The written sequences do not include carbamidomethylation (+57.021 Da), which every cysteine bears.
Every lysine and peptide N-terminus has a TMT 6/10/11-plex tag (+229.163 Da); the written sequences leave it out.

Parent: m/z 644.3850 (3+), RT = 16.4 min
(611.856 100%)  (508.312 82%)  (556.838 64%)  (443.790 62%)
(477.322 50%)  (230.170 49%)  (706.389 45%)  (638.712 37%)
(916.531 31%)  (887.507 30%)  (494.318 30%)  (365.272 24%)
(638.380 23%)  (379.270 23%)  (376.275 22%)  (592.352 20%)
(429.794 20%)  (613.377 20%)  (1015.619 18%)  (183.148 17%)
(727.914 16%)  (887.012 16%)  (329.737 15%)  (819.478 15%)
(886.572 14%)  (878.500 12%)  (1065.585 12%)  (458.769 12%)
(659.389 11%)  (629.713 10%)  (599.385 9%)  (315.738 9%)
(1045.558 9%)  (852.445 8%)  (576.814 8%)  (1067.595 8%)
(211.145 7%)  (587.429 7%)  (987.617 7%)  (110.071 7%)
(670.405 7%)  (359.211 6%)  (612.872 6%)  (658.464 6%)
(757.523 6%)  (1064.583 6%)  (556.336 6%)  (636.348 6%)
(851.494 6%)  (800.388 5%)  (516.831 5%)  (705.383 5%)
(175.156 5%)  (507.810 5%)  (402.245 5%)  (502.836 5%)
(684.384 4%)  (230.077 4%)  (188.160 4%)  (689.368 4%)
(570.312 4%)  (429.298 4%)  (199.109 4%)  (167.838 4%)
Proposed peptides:
1) KAVEEPLNDTK (confident)
PTMs: only the fixed ones
Chemical formula: C77[13C]12H150N17[15N]3O26
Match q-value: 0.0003
Protein match: Leukocyte surface antigen CD47 (CD47, A0A8V0XHV1)
Location: 317-327
Organism: Gallus gallus
Peak labels: 183.148 (int. PL-28); 211.145 (int. PL); 230.077 (int. ND); 230.170 (whole tag); 329.737 (b2^2+); 376.275 (y1); 379.270 (b3^2+); 443.790 (b4^2+); 458.769 (y6^2+); 477.322 (y2); 508.312 (b5^2+); 556.838 (b6^2+); 587.429 (b1); 592.352 (y3); 613.377 (b7^2+); 638.380 (precursor-18^3+); 638.712 (precursor-17^3+); 658.464 (b2); 670.405 (b8^2+); 689.368 (y4-17); 706.389 (y4); 727.914 (b9^2+); 757.523 (b3); 819.478 (y5); 886.572 (b4); 916.531 (y6); 987.617 (a5); 1015.619 (b5); 1045.558 (y7)

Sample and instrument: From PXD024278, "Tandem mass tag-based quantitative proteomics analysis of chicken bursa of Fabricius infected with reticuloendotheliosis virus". Sampled organism(s): Gallus gallus. Experimental condition: strain: specific-pathogen-free chicken; material: bursa of Fabricius; fraction: 8. Enzyme: trypsin. Instrument: Q Exactive Plus (fragmentation by HCD).